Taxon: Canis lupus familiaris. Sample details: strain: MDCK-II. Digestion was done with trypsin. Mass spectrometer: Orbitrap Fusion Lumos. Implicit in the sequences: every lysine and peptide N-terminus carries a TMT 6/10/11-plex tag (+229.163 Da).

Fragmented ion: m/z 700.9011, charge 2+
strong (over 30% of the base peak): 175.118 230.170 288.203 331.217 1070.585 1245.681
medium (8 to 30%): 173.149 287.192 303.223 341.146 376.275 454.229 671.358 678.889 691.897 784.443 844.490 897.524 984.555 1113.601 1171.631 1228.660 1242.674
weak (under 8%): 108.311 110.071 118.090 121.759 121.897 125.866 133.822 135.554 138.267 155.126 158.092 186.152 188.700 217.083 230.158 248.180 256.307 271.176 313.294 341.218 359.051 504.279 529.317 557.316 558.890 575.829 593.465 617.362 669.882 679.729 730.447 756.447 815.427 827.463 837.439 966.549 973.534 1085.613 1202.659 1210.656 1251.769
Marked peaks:
- y1 +R, 175.12
- y2 +I, 288.20
- y4 +SE, 504.28
- y5 +I, 617.36
- y6 +L, 730.45
- y7 +N, 844.49
- y8 +E, 973.53
- y9 +P, 1070.59
- b1 +T, 331.22
- b3 +PE, 557.32
- b4 +N, 671.36
- b5 +L, 784.44
- b6 +I, 897.52
- b7 +S, 984.56
- b8 +E, 1113.60
- y1-17, 158.09
- y2-17, 271.18
- y7-17, 827.46
- b7-18, 966.55
- a1, 303.22
- a3, 529.32
- a5, 756.45
- p-18^2, 691.90
- internal SE, 217.08
- internal PEN, 341.15
- internal NLI, 341.22
- internal PENL, 454.23
- cleaved tag, 230.17
First choice: TPENLISEIR - very high
PTMs: only the fixed ones
Mass error: +0.2 ppm
Cleavages seen: 9 of 9
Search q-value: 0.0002
From protein: HAUS augmin like complex subunit 6 (HAUS6, A0A8C0MNQ7)
Taxon: Canis lupus
Observed mass: 1399.788 Da
Order taken from the database: none